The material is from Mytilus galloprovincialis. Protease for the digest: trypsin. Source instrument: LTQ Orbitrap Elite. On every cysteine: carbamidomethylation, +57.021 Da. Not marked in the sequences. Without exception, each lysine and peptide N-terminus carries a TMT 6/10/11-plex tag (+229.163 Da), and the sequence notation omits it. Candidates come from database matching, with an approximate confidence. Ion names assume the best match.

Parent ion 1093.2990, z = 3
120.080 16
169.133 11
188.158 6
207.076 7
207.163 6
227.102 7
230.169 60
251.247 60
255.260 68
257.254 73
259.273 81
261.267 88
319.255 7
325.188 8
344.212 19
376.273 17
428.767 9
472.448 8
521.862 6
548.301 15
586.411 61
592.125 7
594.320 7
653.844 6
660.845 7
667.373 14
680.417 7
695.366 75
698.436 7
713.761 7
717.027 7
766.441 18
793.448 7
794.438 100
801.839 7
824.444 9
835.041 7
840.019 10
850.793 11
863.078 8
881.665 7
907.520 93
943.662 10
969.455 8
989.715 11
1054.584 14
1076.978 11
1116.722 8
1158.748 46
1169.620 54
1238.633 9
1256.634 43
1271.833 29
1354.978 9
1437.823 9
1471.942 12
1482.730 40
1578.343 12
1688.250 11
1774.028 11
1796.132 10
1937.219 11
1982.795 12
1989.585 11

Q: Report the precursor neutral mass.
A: Applying (m/z − 1.00728) × 3 yields 3276.875 Da.

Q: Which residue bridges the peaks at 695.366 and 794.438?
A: The gap comes to 99.072. The residue that fits is valine (V), residue mass 99.068.

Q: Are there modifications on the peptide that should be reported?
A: None to report.

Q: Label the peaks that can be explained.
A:
- 376.273: y1 +K
- 586.411: y3 +PI
- 943.662: y4 +K
- 1158.748: y6 +SQ
- 1271.833: y7 +L
- 1471.942: y9 +SI
- 1796.132: y12 +PVQ
- 344.212: b1 +N
- 548.301: b3 +FG
- 695.366: b4 +F
- 794.438: b5 +V
- 907.520: b6 +I
- 1054.584: b7 +F
- 1169.620: b8 +D
- 1256.634: b9 +S
- 1482.730: b11 +PE
- 1238.633: b9-H2O
- 667.373: a4
- 766.441: a5
- 227.102: int(PE)
- 325.188: int(PVQ)
- 120.080: imm F
- 230.169: intact tag

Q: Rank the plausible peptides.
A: NFGFVIFDSPEPVQSILSQKPIK
Chance of being right: 99%

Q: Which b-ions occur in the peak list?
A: b1, b3, b4, b5, b6, b7, b8, b9 and b11.